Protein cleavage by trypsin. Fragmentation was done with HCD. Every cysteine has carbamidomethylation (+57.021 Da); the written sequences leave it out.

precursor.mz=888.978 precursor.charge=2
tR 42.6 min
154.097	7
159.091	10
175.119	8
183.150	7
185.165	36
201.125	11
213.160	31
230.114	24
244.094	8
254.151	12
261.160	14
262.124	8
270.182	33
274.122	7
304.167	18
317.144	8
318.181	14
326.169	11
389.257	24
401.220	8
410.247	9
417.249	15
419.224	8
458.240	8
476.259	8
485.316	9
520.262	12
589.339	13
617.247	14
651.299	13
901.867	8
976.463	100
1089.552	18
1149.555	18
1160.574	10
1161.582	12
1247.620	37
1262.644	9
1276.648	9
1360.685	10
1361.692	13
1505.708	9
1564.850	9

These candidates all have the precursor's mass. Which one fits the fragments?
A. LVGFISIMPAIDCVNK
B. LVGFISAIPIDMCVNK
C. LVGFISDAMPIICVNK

Result: B, LVGFISAIPIDMCVNK.

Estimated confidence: 99%
Peak annotations:
y2: 261.160
y4: 520.262
y5: 651.299
y8: 976.463
y9: 1089.552
y10: 1160.574
y11: 1247.620
y12: 1360.685
b2: 213.160
b3: 270.182
b4: 417.249
a2: 185.165
a4: 389.257
int(IS): 201.125
int(VGF): 304.167
int(GFI): 318.181
int(PIDMC): 617.247
y10 13C: 1161.582
y12 13C: 1361.692